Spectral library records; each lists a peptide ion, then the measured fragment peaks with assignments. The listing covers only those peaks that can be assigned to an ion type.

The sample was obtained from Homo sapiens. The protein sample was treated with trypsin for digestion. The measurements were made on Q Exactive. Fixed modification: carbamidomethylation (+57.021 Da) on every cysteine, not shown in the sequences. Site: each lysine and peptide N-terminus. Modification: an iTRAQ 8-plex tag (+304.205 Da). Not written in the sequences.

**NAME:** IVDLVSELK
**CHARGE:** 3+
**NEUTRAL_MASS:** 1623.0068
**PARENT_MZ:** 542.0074
| m/z | Relative intensity | label |
| :-: | :-: | :-: |
| 102.0551 | 818 | imm(E) |
| 189.0870 | 900 | int SE-CO |
| 199.0712 | 283 | int SE-H2O |
| 201.1241 | 467 | int DL-CO |
| 215.1035 | 617 | int VD |
| 217.0819 | 1080 | int SE |
| 229.1177 | 324 | int DL |
| 282.7023 | 366 | y2(2+) |
| 305.2090 | 1942 | intact tag |
| 390.2981 | 636 | a1 |
| 418.2932 | 5537 | b1 |
| 451.3147 | 8061 | y1 |
| 517.3621 | 1355 | b2 |
| 564.3992 | 3518 | y2 |
| 632.3885 | 9999 | b3 |
| 693.4467 | 496 | y3 |
| 717.4751 | 572 | a4 |
| 745.4716 | 4321 | b4 |
| 780.4730 | 1474 | y4 |
| 844.5432 | 685 | b5 |
| 913.5645 | 591 | b6-H2O |
Confidence: 0.99

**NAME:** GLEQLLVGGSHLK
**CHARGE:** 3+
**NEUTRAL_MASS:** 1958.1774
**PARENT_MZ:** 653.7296
| m/z | Relative intensity | label |
| :-: | :-: | :-: |
| 101.0713 | 1005 | imm(Q) |
| 102.0554 | 980 | imm(E) |
| 110.0716 | 6757 | imm(H) |
| 129.1022 | 183 | int VG-CO |
| 157.0970 | 205 | int VG |
| 197.1026 | 206 | int SH-CO |
| 223.1549 | 576 | int HL-CO |
| 225.0981 | 839 | int SH |
| 240.0983 | 926 | int EQ-H2O |
| 251.1500 | 780 | int HL |
| 258.1086 | 704 | int EQ |
| 282.1187 | 393 | int GSH |
| 305.2086 | 928 | intact tag |
| 339.1406 | 464 | int GGSH |
| 351.2331 | 1631 | y3(2+) |
| 362.2312 | 2641 | b1 |
| 394.7496 | 185 | y4(2+) |
| 423.2560 | 981 | y5(2+) |
| 447.3188 | 892 | a2 |
| 451.3154 | 6611 | y1 |
| 451.7702 | 1064 | y6(2+) |
| 475.3155 | 3535 | b2 |
| 501.3058 | 786 | y7(2+) |
| 564.3995 | 3791 | y2 |
| 576.3613 | 446 | a3 |
| 604.3578 | 3899 | b3 |
| 701.4557 | 820 | y3 |
| 704.4188 | 724 | a4 |
| 732.4164 | 9999 | b4 |
| 788.4823 | 199 | y4 |
| 817.5041 | 838 | a5 |
| 845.5018 | 6127 | b5 |
| 902.5341 | 3161 | y6 |
| 958.5848 | 2676 | b6 |
| 1001.6008 | 1471 | y7 |
| 1057.6471 | 784 | b7 |
| 1258.7192 | 355 | b10 |
Confidence: 0.99